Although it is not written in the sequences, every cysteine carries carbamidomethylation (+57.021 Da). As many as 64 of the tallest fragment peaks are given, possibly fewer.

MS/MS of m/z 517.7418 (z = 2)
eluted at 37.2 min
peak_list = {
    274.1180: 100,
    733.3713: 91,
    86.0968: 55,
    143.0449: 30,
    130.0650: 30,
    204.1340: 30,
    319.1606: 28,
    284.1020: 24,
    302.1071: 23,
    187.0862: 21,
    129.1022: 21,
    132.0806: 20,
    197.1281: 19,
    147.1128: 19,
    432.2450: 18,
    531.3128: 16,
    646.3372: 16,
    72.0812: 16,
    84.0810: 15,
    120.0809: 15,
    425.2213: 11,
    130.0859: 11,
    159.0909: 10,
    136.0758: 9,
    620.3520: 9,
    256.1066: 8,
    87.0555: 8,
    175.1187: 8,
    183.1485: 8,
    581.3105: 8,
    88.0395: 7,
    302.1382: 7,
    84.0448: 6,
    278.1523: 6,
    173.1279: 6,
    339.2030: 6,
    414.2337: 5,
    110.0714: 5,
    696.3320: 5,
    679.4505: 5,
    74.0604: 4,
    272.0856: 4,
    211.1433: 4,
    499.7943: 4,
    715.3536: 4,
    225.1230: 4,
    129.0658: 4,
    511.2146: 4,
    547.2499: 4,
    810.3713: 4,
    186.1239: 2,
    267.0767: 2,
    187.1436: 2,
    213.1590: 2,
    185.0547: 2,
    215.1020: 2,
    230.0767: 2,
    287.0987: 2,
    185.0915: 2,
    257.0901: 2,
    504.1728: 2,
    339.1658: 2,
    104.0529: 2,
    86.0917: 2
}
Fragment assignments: {"imm V": 72.0812, "imm K-NH3": 84.0810, "imm L/I": 86.0968, "a1": 88.0395, "y1-H2O": 129.1022, "y1-NH3": 130.0859, "y1": 147.1128, "imm W": 159.0909, "y2-H2O": 186.1239, "y2": 204.1340, "internal-VL": 213.1590, "internal-DV": 215.1020, "a2": 274.1180, "b2-H2O": 284.1020, "y3": 319.1606, "y4-H2O": 414.2337, "y4": 432.2450, "b4": 504.1728, "y5": 531.3128, "y6": 646.3372, "y7": 733.3713}
Best hit: DWSDVLDGK (confidence 0.99)
Mods: none | Formula: C45H67N11O17 | Backbone bonds with an ion: 7 of 8 | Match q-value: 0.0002 | Species: Nezara viridula | Order taken from the database: D1-W2

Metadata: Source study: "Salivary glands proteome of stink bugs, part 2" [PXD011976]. Sample species: Nezara viridula. The proteins had been digested by trypsin. Acquisition instrument: Q Exactive Plus.